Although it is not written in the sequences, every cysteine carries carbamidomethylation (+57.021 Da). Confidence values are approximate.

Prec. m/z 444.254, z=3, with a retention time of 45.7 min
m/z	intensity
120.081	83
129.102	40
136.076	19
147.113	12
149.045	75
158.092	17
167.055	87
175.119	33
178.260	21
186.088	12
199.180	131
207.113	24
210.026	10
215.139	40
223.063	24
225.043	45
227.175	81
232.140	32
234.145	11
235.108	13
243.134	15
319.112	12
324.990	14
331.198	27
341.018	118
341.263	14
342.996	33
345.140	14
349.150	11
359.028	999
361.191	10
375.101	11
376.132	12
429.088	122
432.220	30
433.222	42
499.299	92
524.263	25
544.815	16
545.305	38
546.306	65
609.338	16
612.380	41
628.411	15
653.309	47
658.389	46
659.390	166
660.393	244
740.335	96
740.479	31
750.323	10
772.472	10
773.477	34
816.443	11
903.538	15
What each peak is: y1 +R (175.119), y4 +PNL (499.299), y5 +I (612.380), y6 +K (740.479), y7 +Y (903.538), y9++ +NA (544.815), y10++ +E (609.338), b2 +LE (243.134), y1-NH3 (158.092), a2 (215.139), immonium Y (136.076)
Assignment: LENAYKIPNLR
Confidence in the match: fairly high, 90%
Next best: -
PTMs: none; Explained intensity: 10%; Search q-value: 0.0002; Source protein: Aldehyde oxidase 3 (Aox3, G3X982); Residues: 890-900; Protein's organism: Mus musculus

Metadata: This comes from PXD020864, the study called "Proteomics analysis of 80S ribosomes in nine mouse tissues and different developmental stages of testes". The sample was prepared from Mus musculus. The proteins were cleaved with trypsin. Note that the data were acquired on Orbitrap Fusion Lumos with HCD fragmentation.